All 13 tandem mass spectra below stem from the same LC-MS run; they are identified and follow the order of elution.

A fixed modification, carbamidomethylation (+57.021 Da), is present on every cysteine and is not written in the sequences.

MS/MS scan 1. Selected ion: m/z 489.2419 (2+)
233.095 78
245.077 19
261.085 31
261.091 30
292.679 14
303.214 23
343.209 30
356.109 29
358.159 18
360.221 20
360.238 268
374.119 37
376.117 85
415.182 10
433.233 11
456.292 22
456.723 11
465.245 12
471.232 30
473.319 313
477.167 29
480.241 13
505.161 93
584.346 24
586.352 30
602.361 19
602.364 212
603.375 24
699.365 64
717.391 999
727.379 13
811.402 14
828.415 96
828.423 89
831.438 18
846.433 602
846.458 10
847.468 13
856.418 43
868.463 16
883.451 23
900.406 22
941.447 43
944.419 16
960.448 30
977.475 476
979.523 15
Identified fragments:
| m/z | ion |
|---|---|
| 303.214 | y2 |
| 360.238 | y3 |
| 473.319 | y4 |
| 602.364 | y5 |
| 717.391 | y6 |
| 846.433 | y7 |
| 261.091 | b2 |
| 376.117 | b3 |
| 505.161 | b4 |
| 343.209 | y3-NH3 |
| 456.292 | y4-NH3 |
| 292.679 | y5-H2O 2+ |
| 828.423 | y7-H2O |
| 233.095 | a2 |
| 477.167 | a4 |
| 480.241 | precursor-H2O 2+ |
| 977.475 | precursor |
| 245.077 | int ED |
| 356.109 | int EDE-H2O |
| 358.159 | int DEI |
| 374.119 | int EDE |
| 415.182 | int DEIG |
What it could be:
* MEDEIGKR	firm
Modifications: none
Monoisotopic mass: 976.4648 Da
Residues the ladder does not order: K7-R8

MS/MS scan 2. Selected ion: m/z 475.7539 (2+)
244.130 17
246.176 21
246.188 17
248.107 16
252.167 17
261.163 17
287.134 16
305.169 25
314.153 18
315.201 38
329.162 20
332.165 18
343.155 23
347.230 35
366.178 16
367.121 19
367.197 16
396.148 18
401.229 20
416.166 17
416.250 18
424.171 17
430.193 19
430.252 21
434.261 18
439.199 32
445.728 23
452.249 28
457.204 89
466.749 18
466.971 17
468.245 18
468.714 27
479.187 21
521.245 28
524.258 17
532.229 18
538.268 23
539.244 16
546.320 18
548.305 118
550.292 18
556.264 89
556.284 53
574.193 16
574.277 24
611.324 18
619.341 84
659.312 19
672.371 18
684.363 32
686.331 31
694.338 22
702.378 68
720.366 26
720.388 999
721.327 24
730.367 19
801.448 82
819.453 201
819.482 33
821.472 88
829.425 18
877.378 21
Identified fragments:
| m/z | ion |
|---|---|
| 347.230 | y3 |
| 434.261 | y4 |
| 548.305 | y5 |
| 619.341 | y6 |
| 720.388 | y7 |
| 819.453 | y8 |
| 332.165 | b3 |
| 416.250 | y4-H2O |
| 702.378 | y7-H2O |
| 801.448 | y8-H2O |
| 401.229 | y8-H2O 2+ |
| 314.153 | b3-H2O |
| 466.749 | precursor-H2O 2+ |
| 287.134 | int TAN |
What it could be:
* MVTANSTVK	firm
Modifications: none
Monoisotopic mass: 949.4903 Da
Residues the ladder does not order: T7-K9

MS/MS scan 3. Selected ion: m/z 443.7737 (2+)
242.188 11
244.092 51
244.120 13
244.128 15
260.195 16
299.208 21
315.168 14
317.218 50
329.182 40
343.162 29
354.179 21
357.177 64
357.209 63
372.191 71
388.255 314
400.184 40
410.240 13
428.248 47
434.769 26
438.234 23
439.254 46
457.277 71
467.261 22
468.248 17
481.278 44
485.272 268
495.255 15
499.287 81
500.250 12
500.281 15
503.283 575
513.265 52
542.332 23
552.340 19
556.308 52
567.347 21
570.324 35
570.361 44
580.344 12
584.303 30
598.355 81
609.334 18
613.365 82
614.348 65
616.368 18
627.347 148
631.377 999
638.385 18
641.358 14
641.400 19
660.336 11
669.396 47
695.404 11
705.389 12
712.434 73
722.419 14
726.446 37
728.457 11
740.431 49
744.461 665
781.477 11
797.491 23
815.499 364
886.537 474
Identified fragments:
| m/z | ion |
|---|---|
| 260.195 | y2 |
| 317.218 | y3 |
| 388.255 | y4 |
| 503.283 | y5 |
| 631.377 | y6 |
| 744.461 | y7 |
| 815.499 | y8 |
| 499.287 | b5 |
| 570.324 | b6 |
| 627.347 | b7 |
| 740.431 | b8 |
| 242.188 | y2-H2O |
| 299.208 | y3-H2O |
| 485.272 | y5-H2O |
| 613.365 | y6-H2O |
| 614.348 | y6-NH3 |
| 726.446 | y7-H2O |
| 797.491 | y8-H2O |
| 481.278 | b5-H2O |
| 609.334 | b7-H2O |
| 722.419 | b8-H2O |
| 542.332 | a6 |
| 712.434 | a8 |
| 434.769 | precursor-H2O 2+ |
| 886.537 | precursor |
| 244.092 | int DAG |
| 244.128 | int KD |
| 315.168 | int KDA |
| 357.177 | int DAGL |
| 372.191 | int KDAG |
| 428.248 | int ALKD |
What it could be:
* AALKDAGLK	firm
Modifications: none
Monoisotopic mass: 885.5284 Da
Residues the ladder does not order: none

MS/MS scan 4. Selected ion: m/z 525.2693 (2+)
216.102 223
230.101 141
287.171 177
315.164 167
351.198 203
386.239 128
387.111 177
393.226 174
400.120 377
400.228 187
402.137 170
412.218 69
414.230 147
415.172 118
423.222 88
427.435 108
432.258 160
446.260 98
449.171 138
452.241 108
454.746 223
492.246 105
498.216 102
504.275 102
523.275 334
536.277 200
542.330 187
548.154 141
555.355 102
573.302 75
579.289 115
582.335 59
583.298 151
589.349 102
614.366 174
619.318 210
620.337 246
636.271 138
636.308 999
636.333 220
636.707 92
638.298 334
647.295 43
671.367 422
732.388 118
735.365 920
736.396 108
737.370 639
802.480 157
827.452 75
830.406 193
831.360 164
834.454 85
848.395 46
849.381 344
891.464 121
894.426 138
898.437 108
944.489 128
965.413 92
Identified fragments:
| m/z | ion |
|---|---|
| 579.289 | y5 |
| 636.308 | y6 |
| 735.365 | y7 |
| 834.454 | y8 |
| 891.464 | y9 |
| 315.164 | b4 |
| 414.230 | b5 |
| 944.489 | y10-H2O |
| 287.171 | a4 |
| 386.239 | a5 |
What it could be:
* SAGVVGEVM[Oxidation]GK	firm
Modifications: oxidation on M9
Monoisotopic mass: 1048.5223 Da
Residues the ladder does not order: S1-A2, E7-K11

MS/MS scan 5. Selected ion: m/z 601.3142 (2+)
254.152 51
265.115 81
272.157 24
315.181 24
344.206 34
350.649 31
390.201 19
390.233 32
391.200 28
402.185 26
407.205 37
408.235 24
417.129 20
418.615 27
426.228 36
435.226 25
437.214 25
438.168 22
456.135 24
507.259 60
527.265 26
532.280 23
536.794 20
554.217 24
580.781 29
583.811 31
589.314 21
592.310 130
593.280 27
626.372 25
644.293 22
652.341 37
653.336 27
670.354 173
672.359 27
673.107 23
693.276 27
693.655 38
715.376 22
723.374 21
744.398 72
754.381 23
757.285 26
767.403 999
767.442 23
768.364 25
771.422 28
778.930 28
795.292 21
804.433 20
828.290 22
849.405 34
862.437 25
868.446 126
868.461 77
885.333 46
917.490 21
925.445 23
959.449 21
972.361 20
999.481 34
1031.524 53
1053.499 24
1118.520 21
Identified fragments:
| m/z | ion |
|---|---|
| 670.354 | y6 |
| 767.403 | y7 |
| 868.446 | y8 |
| 1031.524 | y9 |
| 435.226 | b4 |
| 532.280 | b5 |
| 652.341 | y6-H2O |
| 653.336 | y6-NH3 |
| 507.259 | y9-H2O 2+ |
| 592.310 | precursor-H2O 2+ |
What it could be:
* GIYTPPETAPR	good
Modifications: none
Monoisotopic mass: 1200.6139 Da
Residues the ladder does not order: G1-I2, P6-R11

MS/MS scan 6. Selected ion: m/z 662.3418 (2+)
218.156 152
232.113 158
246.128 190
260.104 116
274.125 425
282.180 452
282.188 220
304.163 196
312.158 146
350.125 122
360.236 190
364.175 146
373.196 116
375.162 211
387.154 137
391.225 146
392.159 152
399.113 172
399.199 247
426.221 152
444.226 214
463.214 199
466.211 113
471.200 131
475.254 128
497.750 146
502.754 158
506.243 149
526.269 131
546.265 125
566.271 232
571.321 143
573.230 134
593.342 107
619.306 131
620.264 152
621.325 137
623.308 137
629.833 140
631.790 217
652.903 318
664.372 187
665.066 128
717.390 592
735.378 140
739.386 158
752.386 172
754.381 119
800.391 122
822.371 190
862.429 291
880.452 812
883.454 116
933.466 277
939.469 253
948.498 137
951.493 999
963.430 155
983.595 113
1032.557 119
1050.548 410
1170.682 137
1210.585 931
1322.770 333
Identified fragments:
| m/z | ion |
|---|---|
| 360.236 | y3 |
| 475.254 | y4 |
| 717.390 | y6 |
| 880.452 | y7 |
| 951.493 | y8 |
| 1050.548 | y9 |
| 1210.585 | y10 |
| 274.125 | b2 |
| 373.196 | b3 |
| 444.226 | b4 |
| 571.321 | y5-NH3 |
| 862.429 | y7-H2O |
| 933.466 | y8-H2O |
| 1032.557 | y9-H2O |
| 426.221 | b4-H2O |
| 566.271 | b10-H2O 2+ |
| 246.128 | a2 |
| 232.113 | int CV-CO |
| 260.104 | int CV |
What it could be:
* ICVAYELDGKR	firm
Modifications: only the fixed ones
Monoisotopic mass: 1322.6653 Da
Residues the ladder does not order: E6-L7, G9-R11

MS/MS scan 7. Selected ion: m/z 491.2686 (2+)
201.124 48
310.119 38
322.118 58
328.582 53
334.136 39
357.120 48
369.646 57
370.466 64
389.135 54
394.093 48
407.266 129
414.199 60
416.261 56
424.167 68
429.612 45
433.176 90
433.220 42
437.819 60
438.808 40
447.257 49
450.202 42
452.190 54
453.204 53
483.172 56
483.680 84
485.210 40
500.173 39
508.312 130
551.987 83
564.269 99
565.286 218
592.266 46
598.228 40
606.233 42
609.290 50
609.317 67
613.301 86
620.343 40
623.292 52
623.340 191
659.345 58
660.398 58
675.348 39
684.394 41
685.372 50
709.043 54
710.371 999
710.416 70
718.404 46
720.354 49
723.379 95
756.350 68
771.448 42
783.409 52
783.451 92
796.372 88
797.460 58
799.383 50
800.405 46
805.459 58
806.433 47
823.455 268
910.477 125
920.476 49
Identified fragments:
| m/z | ion |
|---|---|
| 407.266 | y3 |
| 508.312 | y4 |
| 623.340 | y5 |
| 710.371 | y6 |
| 823.455 | y7 |
| 806.433 | y7-NH3 |
What it could be:
* ASISDTFIK	firm
Modifications: none
Monoisotopic mass: 980.5179 Da
Residues the ladder does not order: A1-S2, F7-K9

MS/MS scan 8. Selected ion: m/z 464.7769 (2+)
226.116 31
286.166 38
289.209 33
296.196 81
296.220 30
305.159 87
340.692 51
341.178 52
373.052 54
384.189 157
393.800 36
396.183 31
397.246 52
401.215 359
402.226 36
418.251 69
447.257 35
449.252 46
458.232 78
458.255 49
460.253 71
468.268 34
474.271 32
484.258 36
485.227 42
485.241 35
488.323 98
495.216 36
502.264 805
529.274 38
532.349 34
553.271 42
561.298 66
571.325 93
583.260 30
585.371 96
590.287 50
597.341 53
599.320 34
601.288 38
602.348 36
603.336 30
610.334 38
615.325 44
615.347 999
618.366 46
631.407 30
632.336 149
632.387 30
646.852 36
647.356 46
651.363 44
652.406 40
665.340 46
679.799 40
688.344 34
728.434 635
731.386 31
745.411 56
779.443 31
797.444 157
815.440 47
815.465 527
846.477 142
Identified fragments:
| m/z | ion |
|---|---|
| 401.215 | y3 |
| 502.264 | y4 |
| 615.347 | y5 |
| 728.434 | y6 |
| 815.465 | y7 |
| 384.189 | y3-NH3 |
| 484.258 | y4-H2O |
| 485.241 | y4-NH3 |
| 597.341 | y5-H2O |
| 296.196 | b3-H2O |
What it could be:
* LSLITPER	firm
Modifications: none
Monoisotopic mass: 927.5389 Da
Residues the ladder does not order: P6-R8
Further peaks fit a co-eluting peptide: VAGGFLTIANDGKK (3+, m/z 464.26): y4 447.257, y5 561.298, y6 632.336, y8 846.477

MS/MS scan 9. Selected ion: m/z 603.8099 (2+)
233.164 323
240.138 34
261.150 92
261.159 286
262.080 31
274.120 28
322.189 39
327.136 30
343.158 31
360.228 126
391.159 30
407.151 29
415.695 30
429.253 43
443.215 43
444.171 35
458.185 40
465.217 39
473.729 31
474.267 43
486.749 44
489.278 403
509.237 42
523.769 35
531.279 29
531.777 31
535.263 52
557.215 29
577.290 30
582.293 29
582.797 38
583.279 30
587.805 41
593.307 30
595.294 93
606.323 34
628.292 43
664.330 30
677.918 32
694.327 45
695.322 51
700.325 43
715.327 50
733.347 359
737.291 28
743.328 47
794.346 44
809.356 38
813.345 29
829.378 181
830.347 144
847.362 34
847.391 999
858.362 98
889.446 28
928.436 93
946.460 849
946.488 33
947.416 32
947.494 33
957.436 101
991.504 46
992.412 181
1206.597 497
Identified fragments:
| m/z | ion |
|---|---|
| 489.278 | y5 |
| 733.347 | y7 |
| 847.391 | y8 |
| 946.460 | y9 |
| 473.729 | y9 2+ |
| 261.159 | b2 |
| 360.228 | b3 |
| 474.267 | b4 |
| 829.378 | y8-H2O |
| 465.217 | y9-NH3 2+ |
| 700.325 | b6-H2O |
| 233.164 | a2 |
| 595.294 | precursor-NH3 2+ |
| 343.158 | int VNE |
| 458.185 | int VNED |
What it could be:
* FLVNEDGSLGR	good
Modifications: none
Monoisotopic mass: 1205.6041 Da
Residues the ladder does not order: F1-L2, E5-D6, G7-R11

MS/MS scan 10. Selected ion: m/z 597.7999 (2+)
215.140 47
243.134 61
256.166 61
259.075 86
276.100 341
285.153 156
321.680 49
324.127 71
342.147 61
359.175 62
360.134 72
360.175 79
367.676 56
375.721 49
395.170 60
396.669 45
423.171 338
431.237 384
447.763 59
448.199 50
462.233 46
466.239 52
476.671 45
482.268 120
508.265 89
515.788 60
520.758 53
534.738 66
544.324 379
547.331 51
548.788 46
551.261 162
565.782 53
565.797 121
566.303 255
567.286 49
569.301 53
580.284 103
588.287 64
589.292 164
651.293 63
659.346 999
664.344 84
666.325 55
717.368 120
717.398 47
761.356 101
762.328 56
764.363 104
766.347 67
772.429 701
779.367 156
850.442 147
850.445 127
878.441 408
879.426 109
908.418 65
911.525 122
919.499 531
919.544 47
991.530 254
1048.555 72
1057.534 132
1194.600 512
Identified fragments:
| m/z | ion |
|---|---|
| 431.237 | y4 |
| 544.324 | y5 |
| 659.346 | y6 |
| 772.429 | y7 |
| 919.499 | y8 |
| 276.100 | b2 |
| 423.171 | b3 |
| 764.363 | b6 |
| 259.075 | b2-NH3 |
| 395.170 | a3 |
| 565.797 | precursor-CH4SO 2+ |
| 589.292 | precursor-NH3 2+ |
| 1194.600 | precursor |
What it could be:
* M[Oxidation]QFIDLGAQR	firm
Modifications: oxidation on M1
Monoisotopic mass: 1193.5863 Da
Residues the ladder does not order: M1-Q2, G7-R10

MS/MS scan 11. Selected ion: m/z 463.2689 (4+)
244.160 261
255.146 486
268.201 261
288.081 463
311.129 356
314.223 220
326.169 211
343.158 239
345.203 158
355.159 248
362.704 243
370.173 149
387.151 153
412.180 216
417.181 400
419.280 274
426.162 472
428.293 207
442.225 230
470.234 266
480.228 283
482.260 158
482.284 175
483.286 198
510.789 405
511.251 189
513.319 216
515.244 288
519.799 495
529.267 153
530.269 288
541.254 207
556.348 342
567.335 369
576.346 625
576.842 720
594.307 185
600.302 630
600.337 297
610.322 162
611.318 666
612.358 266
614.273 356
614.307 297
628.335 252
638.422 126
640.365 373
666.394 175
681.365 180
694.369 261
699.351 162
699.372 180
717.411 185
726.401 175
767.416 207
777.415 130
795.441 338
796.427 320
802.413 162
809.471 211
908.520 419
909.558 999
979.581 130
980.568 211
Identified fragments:
| m/z | ion |
|---|---|
| 428.293 | y4 |
| 640.365 | y6 |
| 909.558 | y8 |
| 519.799 | y9 2+ |
| 576.346 | y10 2+ |
| 529.267 | b5 |
| 628.335 | b6 |
| 699.372 | b7 |
| 567.335 | y10-H2O 2+ |
| 796.427 | y15-NH3 2+ |
| 511.251 | b5-H2O |
| 610.322 | b6-H2O |
| 681.365 | b7-H2O |
| 795.441 | b15-NH3 2+ |
| 600.337 | a6 |
| 387.151 | int DGDV |
What it could be:
* LKDGDVALEIRPDLAPK	good
Modifications: none
Monoisotopic mass: 1849.0309 Da
Residues the ladder does not order: L1-D5, I10-R11, P12-D13, L14-K17

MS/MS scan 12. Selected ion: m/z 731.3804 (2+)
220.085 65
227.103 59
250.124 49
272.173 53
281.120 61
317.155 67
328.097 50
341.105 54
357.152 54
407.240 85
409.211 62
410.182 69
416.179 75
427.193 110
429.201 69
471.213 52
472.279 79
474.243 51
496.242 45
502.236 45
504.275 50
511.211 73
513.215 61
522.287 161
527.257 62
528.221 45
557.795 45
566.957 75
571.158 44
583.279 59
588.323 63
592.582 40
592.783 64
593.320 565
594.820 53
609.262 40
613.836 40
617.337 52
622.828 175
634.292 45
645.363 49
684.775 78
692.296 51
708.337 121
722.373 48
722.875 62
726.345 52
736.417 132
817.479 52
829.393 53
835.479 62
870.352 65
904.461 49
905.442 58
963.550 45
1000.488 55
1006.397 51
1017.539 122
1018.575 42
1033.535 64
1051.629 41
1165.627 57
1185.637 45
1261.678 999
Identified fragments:
| m/z | ion |
|---|---|
| 409.211 | y3 |
| 522.287 | y4 |
| 736.417 | y6 |
| 835.479 | y7 |
| 963.550 | y8 |
| 1261.678 | y11 |
| 726.345 | b7 |
| 504.275 | y4-H2O |
| 817.479 | y7-H2O |
| 622.828 | y11-NH3 2+ |
| 609.262 | b6-H2O |
| 708.337 | b7-H2O |
| 722.373 | precursor-H2O 2+ |
| 722.875 | precursor-NH3 2+ |
| 427.193 | int PNSQ |
What it could be:
* EAPNSQVTILFDK	firm
Modifications: none
Monoisotopic mass: 1460.7511 Da
Residues the ladder does not order: E1-A2, P3-S5, T8-I9, F11-K13

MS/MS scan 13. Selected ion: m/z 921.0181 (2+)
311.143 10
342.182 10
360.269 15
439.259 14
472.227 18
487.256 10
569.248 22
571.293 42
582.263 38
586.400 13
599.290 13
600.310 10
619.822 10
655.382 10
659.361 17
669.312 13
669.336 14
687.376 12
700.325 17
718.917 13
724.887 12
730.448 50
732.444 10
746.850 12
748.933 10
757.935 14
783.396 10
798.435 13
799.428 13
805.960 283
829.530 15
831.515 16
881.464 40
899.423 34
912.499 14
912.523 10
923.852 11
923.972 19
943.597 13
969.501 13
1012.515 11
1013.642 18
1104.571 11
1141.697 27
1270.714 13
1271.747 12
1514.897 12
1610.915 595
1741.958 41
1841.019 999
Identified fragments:
| m/z | ion |
|---|---|
| 586.400 | y5 |
| 730.448 | y7 |
| 829.530 | y8 |
| 1013.642 | y10 |
| 1141.697 | y11 |
| 1610.915 | y15 |
| 805.960 | y15 2+ |
| 1741.958 | y16 |
| 571.293 | b5 |
| 700.325 | b6 |
| 899.423 | b8 |
| 1012.515 | b9 |
| 798.435 | b15 2+ |
| 748.933 | y14-NH3 2+ |
| 912.499 | precursor-NH3 2+ |
| 1841.019 | precursor |
| 472.227 | int MPKD |
What it could be:
* VMPKDEQALVSGINIVK	firm
Modifications: none
Monoisotopic mass: 1840.0128 Da
Residues the ladder does not order: P3-D5, S11-G12, I13-I15, V16-K17

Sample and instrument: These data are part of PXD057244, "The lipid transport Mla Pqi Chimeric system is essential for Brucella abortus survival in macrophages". Species of origin: Brucella abortus. Recorded for this sample: material: cell lysate; extract: Strep-tag affinity pull-down of MpcA (MagStrep XT beads). Cleaved with trypsin. Acquisition instrument: timsTOF Pro.